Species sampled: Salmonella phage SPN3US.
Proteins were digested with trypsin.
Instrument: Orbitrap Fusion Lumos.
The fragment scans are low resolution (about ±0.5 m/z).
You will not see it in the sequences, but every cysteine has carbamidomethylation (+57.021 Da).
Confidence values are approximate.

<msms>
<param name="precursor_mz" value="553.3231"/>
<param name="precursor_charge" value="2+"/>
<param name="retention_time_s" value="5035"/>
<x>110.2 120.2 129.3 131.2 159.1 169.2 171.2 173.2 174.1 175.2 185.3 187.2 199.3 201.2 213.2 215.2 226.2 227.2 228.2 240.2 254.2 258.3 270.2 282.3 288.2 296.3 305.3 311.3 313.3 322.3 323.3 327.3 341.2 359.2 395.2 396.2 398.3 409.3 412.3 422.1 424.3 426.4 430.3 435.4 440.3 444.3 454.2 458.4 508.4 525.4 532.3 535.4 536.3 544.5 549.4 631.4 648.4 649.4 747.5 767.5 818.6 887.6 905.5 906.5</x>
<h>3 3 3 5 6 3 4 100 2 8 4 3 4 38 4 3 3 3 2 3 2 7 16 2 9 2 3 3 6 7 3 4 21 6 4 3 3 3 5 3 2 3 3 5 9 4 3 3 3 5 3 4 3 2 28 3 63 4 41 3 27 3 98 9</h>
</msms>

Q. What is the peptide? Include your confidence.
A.
* SLSAVVNIFR (confidence 0.99)

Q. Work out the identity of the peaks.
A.
173.2 a(2)
905.5 y(8)
648.4 y(5)
747.5 y(6)
201.2 b(2)
549.4 y(4)
818.6 y(7)
341.2 b(4)-H2O
270.2 b(3)-H2O
288.2 b(3)
440.3 b(5)-H2O
906.5 y(8) iso1
175.2 y(1)
322.3 y(2)
359.2 b(4)
435.4 y(3)
649.4 y(5) iso1
305.3 y(2)-NH3
631.4 y(5)-NH3
532.3 y(4)-NH3
458.4 b(5)
430.3 a(5)
887.6 y(8)-H2O
767.5 b(8)-NH3
120.2 Imm-F

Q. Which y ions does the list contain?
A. y1, y2, y3, y4, y5, y6, y7 and y8.

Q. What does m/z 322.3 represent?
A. What appears at m/z 322.3 is y(2), namely the last 2 residues (FR), charge 1+.

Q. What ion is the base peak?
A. Assignment for m/z 173.2: a(2), i.e. the first 2 residues (SL), charge 1+, minus CO.

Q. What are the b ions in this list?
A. b2, b3, b4 and b5.